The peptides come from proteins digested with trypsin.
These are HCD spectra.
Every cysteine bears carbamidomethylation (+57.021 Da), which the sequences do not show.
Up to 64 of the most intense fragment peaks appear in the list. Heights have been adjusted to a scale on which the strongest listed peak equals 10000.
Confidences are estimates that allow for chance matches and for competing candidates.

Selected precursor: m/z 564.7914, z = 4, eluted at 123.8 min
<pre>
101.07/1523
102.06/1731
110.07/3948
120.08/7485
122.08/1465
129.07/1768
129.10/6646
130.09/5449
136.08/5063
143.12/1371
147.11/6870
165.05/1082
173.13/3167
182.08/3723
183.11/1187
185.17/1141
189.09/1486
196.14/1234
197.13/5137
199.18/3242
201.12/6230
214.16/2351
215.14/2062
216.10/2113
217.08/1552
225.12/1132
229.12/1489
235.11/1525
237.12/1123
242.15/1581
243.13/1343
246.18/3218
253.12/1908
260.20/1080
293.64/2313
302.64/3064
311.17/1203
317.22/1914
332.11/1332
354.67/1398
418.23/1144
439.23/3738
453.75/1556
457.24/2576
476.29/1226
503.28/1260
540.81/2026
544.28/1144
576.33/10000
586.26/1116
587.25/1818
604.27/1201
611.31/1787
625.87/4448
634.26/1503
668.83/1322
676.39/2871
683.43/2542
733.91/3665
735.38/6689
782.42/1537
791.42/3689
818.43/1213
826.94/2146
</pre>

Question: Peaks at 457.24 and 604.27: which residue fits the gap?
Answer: A gap of 147.03 fits methionine (M) with oxidation, residue mass 147.04.

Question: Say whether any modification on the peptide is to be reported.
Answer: Yes. To be listed: oxidation on M5.

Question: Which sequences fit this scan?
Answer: QISQM(ox)ADDTVAELDRHLAVK [secure, 99%]

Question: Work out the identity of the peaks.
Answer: 101.07 -> a1, 102.06 -> immonium E, 110.07 -> immonium H, 129.10 -> y1-H2O, 130.09 -> y1-NH3, 147.11 -> y1, 173.13 -> internal-IS-CO, 183.11 -> internal-IS-H2O, 189.09 -> internal-DT-CO, 201.12 -> internal-IS, 214.16 -> a2, 215.14 -> internal-EL-CO, 216.10 -> internal-SQ, 217.08 -> internal-DT, 225.12 -> b2-NH3, 229.12 -> internal-LD, 242.15 -> b2, 243.13 -> internal-EL, 246.18 -> y2, 311.17 -> b3-H2O, 317.22 -> y3, 332.11 -> internal-DDT, 439.23 -> b4-H2O, 457.24 -> b4, 476.29 -> y8 2+, 540.81 -> y9 2+, 576.33 -> y10 2+, 586.26 -> b5-H2O, 587.25 -> b5-NH3, 604.27 -> b5, 611.31 -> b6-CH4SO, 625.87 -> y11 2+, 676.39 -> y12 2+, 733.91 -> y13 2+, 782.42 -> y14-H2O 2+, 791.42 -> y14 2+, 818.43 -> y15-NH3 2+, 826.94 -> y15 2+

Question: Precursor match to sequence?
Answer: Theory gives m/z 564.7877; the error is then +6.6 ppm.

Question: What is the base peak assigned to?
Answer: m/z 576.33 is y10 2+: the last 10 residues (AELDRHLAVK), charge 2+.